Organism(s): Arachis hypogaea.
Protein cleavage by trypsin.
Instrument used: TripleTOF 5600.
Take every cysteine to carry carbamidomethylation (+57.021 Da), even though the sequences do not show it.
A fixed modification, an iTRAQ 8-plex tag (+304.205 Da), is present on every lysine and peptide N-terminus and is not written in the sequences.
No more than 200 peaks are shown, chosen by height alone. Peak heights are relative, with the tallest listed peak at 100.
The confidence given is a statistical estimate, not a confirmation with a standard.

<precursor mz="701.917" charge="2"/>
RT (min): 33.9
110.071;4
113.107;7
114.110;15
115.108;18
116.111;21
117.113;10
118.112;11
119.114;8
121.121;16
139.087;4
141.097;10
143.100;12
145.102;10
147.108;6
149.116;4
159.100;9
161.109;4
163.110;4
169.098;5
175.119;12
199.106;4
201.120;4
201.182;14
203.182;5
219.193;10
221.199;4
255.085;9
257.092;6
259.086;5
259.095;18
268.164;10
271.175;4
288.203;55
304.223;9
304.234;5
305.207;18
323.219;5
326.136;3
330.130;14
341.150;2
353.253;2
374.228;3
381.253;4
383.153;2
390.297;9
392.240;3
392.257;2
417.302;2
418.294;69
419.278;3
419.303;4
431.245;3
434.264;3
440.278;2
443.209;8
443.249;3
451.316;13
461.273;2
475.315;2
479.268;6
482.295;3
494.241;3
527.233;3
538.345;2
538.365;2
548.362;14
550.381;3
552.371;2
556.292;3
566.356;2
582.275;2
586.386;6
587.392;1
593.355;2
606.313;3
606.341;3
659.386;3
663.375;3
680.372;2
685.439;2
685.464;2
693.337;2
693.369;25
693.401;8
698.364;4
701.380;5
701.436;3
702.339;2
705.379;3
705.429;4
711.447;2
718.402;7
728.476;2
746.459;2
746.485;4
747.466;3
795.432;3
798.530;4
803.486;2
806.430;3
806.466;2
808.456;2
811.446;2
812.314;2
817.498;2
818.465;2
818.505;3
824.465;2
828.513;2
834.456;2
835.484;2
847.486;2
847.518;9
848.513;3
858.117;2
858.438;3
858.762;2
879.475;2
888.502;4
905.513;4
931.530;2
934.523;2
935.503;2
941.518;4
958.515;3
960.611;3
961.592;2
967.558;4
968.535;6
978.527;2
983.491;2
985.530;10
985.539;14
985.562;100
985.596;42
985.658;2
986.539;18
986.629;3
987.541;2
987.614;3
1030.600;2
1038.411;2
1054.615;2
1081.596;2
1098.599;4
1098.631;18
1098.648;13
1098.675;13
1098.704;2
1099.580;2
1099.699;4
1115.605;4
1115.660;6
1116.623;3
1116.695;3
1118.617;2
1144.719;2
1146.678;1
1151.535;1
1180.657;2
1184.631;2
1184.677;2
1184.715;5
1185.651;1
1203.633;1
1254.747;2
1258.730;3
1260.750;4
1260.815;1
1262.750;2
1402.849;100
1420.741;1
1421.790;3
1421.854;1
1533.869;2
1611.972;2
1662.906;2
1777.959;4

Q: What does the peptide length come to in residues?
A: Peptide length = 10 residues.

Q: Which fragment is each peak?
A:
175.119 → y1 +R
288.203 → y2 +L
718.402 → y6
888.502 → y8 +AV
985.562 → y9 +P
418.294 → b1 +L
586.386 → b3 +PA
685.439 → b4 +V
798.530 → b5 +I
1115.660 → b8 +TTD
271.175 → y2-NH3
967.558 → y9-H2O
968.535 → y9-NH3
390.297 → a1
1402.849 → parent
268.164 → internal PAV
482.295 → internal PAVIT
113.107 → reporter
114.110 → reporter
115.108 → reporter
116.111 → reporter
117.113 → reporter
118.112 → reporter
119.114 → reporter
121.121 → reporter
587.392 → b3 M+1

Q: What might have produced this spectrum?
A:
1. LPAVITTDLR [high]

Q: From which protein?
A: Electron transfer flavoprotein alpha/beta-subunit N-terminal domain-containing protein (Ahy_B09g098079, A0A444XQN2), residues 238 to 247; the same sequence is also encoded elsewhere (other genes: 2).